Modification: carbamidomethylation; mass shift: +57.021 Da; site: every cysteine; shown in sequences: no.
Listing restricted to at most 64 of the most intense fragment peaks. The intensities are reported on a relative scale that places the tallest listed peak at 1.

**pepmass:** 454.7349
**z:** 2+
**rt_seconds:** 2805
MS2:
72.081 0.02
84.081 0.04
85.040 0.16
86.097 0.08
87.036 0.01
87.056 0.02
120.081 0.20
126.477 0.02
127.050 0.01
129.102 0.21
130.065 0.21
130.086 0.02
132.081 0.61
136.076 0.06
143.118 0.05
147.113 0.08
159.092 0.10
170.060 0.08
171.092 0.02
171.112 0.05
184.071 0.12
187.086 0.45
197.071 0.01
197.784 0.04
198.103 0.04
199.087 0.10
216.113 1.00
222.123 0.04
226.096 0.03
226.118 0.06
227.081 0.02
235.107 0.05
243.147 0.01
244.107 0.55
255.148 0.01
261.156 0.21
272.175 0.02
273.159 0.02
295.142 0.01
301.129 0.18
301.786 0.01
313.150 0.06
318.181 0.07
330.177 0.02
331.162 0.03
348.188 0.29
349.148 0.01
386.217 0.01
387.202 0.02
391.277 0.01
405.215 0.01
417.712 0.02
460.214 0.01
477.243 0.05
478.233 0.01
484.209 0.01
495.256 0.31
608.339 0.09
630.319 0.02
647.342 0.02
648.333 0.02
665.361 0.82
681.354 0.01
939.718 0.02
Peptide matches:
  GWGLFSNK (confidence 99%)
Mods: none
Molecular formula: C43H61N11O11
Intensity explained: 66%
Backbone bonds with an ion: 6 of 7
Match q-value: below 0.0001
Protein match: Vesicular-fusion protein SEC17 (SMACR_02395, A0A8S8ZJ07)
Protein positions: 22-29
Precursor neutral mass: 907.455 Da
Order taken from the database: G1-W2
Ion assignments: 147.113 -> y1, 261.156 -> y2, 348.188 -> y3, 495.256 -> y4, 608.339 -> y5, 665.361 -> y6, 244.107 -> b2, 301.129 -> b3, 129.102 -> y1-H2O, 130.086 -> y1-NH3, 243.147 -> y2-H2O, 330.177 -> y3-H2O, 331.162 -> y3-NH3, 477.243 -> y4-H2O, 478.233 -> y4-NH3, 648.333 -> y6-NH3, 417.712 -> y7-NH3(2+), 226.096 -> b2-H2O, 216.113 -> a2, 143.118 -> GL-CO internal, 171.112 -> GL internal, 235.107 -> FS internal, 318.181 -> GLF internal, 349.148 -> FSN internal, 405.215 -> GLFS internal, 84.081 -> imm K-NH3, 86.097 -> imm L/I, 87.056 -> imm N, 120.081 -> imm F, 159.092 -> imm W

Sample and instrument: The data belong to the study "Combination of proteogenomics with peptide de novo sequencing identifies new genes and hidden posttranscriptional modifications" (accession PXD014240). Taxonomy: Sordaria macrospora. Mycelium ground in liquid nitrogen, buffer extraction, ethanol precipitation, trypsin or GluC digestion; fractionated peptides on Ultimate 3000 nanoLC with Q Exactive HF, or unfractionated on Orbitrap Fusion Lumos for label-free quantification and PRM; PEAKS searches. Sample conditions: strain: R19027 (wild type); genotype: wild type; genome: PRJNA391581; material: mycelium; time: 7 days; medium: BMM liquid medium; method: trypsin digestion, pH 8. The proteins underwent trypsin digestion.